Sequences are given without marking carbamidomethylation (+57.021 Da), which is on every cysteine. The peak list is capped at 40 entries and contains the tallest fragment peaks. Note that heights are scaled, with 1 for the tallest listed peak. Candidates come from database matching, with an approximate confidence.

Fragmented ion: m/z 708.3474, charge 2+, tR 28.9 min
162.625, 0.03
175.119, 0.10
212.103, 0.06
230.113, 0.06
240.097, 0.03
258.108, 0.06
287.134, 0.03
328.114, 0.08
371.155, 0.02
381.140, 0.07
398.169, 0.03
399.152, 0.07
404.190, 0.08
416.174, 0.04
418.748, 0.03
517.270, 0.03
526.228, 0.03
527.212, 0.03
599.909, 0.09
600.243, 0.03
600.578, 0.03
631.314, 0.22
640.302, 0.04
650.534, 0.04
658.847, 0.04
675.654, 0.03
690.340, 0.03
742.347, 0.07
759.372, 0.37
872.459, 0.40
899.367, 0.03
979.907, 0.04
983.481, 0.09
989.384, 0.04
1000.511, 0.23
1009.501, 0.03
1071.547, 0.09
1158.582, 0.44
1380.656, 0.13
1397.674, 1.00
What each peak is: 175.119 (y1); 230.113 (a2); 240.097 (b2-18); 258.108 (b2); 287.134 (internal-SAQ); 328.114 (b3-17); 398.169 (b4-18); 399.152 (b4-17); 404.190 (y3); 416.174 (b4); 517.270 (y4); 526.228 (b5-18); 527.212 (b5-17); 631.314 (y5); 742.347 (y6-17); 759.372 (y6); 872.459 (y7); 983.481 (y8-17); 1000.511 (y8); 1071.547 (y9); 1158.582 (y10)
Likeliest peptide: QESAQLQNLNDR (firm)
Mods: none; Calculated monoisotopic mass: 1414.6801 Da; Share of listed intensity explained: 59%; Cleavages seen: 9 of 11; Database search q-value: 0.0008; Source protein: Neurofilament light polypeptide (neflb, A0A6P6PW49); Residues: 82-93; Measured neutral mass: 1414.680 Da; Cleavage: one end was not made by the enzyme; Stretches of unproven order: Q1-E2, N10-D11

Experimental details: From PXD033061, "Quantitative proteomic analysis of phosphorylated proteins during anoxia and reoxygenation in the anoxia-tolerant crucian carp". In terms of species, the sample is from Carassius carassius. Recorded for this sample: material: brain; extract: phosphopeptides (TiO2 enrichment). The proteins were cleaved with trypsin. MS/MS acquired on Q Exactive.